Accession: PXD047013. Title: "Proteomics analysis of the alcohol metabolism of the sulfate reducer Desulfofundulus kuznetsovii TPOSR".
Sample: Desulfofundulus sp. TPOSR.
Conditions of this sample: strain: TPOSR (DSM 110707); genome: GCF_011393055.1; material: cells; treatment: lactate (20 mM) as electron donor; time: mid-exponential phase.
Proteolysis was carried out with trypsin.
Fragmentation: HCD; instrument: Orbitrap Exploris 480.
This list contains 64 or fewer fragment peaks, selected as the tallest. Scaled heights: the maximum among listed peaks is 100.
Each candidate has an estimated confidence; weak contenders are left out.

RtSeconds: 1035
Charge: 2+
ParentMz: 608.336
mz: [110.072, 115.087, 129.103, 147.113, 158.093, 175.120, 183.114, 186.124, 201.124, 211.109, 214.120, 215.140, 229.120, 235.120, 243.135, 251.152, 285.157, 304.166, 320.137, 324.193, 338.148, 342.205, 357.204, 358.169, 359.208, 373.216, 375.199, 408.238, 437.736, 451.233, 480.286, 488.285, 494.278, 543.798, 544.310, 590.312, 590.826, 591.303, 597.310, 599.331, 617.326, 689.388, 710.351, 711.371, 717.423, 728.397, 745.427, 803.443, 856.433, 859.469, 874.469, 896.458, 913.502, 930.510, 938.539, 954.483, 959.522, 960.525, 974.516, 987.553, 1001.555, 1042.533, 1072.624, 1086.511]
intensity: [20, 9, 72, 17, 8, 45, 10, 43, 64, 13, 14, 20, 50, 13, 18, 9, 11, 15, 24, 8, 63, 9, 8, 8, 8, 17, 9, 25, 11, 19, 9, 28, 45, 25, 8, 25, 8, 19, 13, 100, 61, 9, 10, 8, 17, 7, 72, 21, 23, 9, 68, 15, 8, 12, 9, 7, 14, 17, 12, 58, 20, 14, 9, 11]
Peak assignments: y_1 +R = 175.120; y_2 +E = 304.166; y_3 +A = 375.199; y_4 +L = 488.285; y_5 +E = 617.326; y_6 +K = 745.427; y_6 2+ = 373.216; y_7 +E = 874.469; y_7 2+ = 437.736; y_8 +L = 987.553; y_8 2+ = 494.278; b_2 +EV = 229.120; b_3 +L = 342.205; b_5 +EK = 599.331; b_6 +E = 728.397; y_1-NH3 = 158.093; y_3-NH3 = 358.169; b_2-H2O = 211.109; b_3-H2O = 324.193; b_6-NH3 = 711.371; a_2 = 201.124; internal LE-CO = 215.140; internal LE = 243.135
Ranked matches:
- EVLEKELAER | 99%
Mods: none
Calculated monoisotopic mass: 1214.6507 Da
Share of listed intensity explained: 51%
Bond coverage: 8 of 9
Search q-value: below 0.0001
Measured neutral mass: 1214.657 Da
Stretches of unproven order: E1-V2